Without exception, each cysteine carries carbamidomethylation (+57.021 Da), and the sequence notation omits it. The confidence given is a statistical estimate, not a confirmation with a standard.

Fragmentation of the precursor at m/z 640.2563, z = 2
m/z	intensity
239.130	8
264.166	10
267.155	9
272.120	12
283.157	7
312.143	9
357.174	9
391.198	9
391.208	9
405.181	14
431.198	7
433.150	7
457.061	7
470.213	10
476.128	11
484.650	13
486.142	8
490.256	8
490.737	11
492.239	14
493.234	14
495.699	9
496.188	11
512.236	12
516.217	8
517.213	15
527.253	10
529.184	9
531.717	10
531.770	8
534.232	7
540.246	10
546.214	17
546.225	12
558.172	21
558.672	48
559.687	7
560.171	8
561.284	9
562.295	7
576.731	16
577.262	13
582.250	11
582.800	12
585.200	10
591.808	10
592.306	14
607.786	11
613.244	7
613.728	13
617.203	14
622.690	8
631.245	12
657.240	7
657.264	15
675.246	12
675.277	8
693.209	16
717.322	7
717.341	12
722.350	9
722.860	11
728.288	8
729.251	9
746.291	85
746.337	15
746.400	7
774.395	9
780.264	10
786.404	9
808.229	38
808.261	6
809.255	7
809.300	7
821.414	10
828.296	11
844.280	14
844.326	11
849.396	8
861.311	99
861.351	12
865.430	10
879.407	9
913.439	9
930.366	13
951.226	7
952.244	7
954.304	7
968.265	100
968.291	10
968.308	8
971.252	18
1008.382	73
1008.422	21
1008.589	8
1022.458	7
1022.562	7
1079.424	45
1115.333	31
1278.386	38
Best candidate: EAAFDAEY[+79.9663]QR - 99%
Modified residues: phosphorylation on Y8
Explained intensity: 28%
Bonds covered: 6 of 9
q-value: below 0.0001
From protein: EP300-interacting inhibitor of differentiation 2 (EID2, Q8N6I1)
Position in protein: 189-198
Taxon: Homo sapiens
Annotated peaks:
272.120	b3
496.188	y7-NH3++
516.217	b5-H2O
529.184	y3-NH3
546.214	y3
631.245	precursor-H2O++
657.240	y4-H2O
675.246	y4
728.288	y5-H2O
729.251	y5-NH3
746.291	y5
844.280	y6-NH3
861.311	y6
1008.382	y7
1079.424	y8

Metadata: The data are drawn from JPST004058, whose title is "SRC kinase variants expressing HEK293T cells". The biological source of the sample is Homo sapiens. Sample conditions: strain: HEK293T; material: cell lysate; extract: TiO2 phosphopeptide enrichment. The digesting enzyme was trypsin.